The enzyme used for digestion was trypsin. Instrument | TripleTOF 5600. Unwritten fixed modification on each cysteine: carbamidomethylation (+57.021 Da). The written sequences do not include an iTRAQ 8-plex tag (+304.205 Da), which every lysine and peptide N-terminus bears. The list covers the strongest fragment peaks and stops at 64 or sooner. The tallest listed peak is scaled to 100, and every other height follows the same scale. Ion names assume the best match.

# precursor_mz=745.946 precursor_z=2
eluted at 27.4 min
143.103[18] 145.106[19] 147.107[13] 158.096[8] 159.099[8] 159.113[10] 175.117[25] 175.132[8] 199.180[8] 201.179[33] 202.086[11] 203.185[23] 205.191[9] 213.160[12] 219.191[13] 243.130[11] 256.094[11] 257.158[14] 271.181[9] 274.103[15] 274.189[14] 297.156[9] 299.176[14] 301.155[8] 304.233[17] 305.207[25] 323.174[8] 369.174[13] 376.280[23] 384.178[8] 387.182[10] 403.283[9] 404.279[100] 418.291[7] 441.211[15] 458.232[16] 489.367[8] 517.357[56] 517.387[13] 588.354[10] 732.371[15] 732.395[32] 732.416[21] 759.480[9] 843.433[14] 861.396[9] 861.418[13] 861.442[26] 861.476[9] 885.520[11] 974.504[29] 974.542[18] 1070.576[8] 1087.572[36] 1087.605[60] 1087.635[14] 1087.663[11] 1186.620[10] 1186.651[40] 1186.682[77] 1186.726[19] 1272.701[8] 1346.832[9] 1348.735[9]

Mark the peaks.
175.117: y1 +R; 274.189: y2 +V; 588.354: y5 +INS; 732.395: y7 +GS; 861.442: y8 +E; 974.542: y9 +I; 1087.605: y10 +L; 404.279: b1 +V; 517.357: b2 +L; 759.480: b4 +IE; 257.158: y2-NH3; 458.232: y4-NH3; 843.433: y8-H2O; 1070.576: y10-NH3; 885.520: b6-H2O; 376.280: a1; 489.367: a2; 256.094: internal EGS-H2O; 274.103: internal EGS; 387.182: internal IEGS

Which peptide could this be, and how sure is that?
VLIEGSINSVR, 0.99

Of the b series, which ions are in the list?
b1, b2 and b4.